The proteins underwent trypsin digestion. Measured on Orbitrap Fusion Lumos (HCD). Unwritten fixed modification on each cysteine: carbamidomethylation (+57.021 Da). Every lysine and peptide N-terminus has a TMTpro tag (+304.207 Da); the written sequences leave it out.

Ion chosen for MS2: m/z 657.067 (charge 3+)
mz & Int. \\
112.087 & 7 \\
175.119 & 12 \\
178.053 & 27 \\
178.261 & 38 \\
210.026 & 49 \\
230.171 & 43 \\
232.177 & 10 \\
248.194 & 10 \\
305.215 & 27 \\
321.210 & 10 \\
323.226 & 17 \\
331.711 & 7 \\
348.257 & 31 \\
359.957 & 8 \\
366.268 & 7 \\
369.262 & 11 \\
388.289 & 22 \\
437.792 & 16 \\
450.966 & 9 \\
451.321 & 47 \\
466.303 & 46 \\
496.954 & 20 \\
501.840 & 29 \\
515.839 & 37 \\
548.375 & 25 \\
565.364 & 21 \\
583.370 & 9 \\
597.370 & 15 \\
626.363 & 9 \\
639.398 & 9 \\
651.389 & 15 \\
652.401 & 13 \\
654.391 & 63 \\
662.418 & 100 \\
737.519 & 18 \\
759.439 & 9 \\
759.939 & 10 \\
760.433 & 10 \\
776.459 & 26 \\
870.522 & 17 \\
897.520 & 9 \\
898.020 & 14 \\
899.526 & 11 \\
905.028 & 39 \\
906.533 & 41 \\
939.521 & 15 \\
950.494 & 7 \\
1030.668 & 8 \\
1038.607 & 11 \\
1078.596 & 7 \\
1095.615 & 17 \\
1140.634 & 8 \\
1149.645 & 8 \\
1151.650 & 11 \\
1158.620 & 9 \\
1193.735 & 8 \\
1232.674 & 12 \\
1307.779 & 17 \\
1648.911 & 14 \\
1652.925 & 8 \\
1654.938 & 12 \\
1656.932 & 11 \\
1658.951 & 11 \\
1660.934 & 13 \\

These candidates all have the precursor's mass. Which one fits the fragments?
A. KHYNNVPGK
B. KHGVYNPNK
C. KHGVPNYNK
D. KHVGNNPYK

B - KHGVYNPNK. Match counts for b and y ions: 7 for A, 19 for B, 13 for C and 10 for D.

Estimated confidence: 0.99
Labelled peaks:
whole tag: 305.22
y3²⁺: 331.71
b1²⁺: 369.26
b2²⁺: 437.79
y1: 451.32
b3²⁺: 466.30
b4²⁺: 515.84
y2: 565.36
b5²⁺: 597.37
parent-NH3³⁺: 651.39
b6²⁺: 654.39
y3: 662.42
b1: 737.52
y4-NH3: 759.44
b8²⁺: 759.94
y4: 776.46
y5: 939.52
b4: 1030.67
y7-NH3: 1078.60
y7: 1095.62
b5: 1193.74
y8: 1232.67
b6: 1307.78